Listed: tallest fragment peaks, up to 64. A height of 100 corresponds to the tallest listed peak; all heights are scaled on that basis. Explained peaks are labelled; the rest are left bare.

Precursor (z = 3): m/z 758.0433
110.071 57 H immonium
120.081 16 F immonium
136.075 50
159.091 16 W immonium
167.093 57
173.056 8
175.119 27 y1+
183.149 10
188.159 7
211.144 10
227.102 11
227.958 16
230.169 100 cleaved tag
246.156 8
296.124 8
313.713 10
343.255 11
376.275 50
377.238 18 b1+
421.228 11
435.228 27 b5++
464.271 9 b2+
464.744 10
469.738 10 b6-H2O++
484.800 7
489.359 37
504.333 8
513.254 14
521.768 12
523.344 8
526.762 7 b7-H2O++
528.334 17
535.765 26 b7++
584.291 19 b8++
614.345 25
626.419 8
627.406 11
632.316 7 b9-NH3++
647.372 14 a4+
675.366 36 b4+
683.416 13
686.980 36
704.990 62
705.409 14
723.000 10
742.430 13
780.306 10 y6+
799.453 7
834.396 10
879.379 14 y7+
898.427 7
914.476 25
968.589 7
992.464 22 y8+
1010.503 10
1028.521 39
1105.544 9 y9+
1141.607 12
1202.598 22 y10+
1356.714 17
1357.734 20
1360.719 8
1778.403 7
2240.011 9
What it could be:
1. [+229.1629]-FSPNH[+57.0215]SNPIIVSC[+57.0215]GWDR (0.90)
Precursor error: +1.0 ppm; Explained intensity: 38%; Organism: Drosophila melanogaster

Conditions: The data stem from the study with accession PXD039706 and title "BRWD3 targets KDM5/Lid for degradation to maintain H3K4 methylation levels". Source species: Drosophila melanogaster. Sample details: material: embryos; time: 18-24 h after egg laying; extract: anti-HA immunoprecipitation; mixed conditions: BRWD3-HA IP and Oregon-R control IP, 3 replicates each. Proteolytic enzyme: trypsin. MS/MS on Orbitrap Fusion, fragmentation by HCD.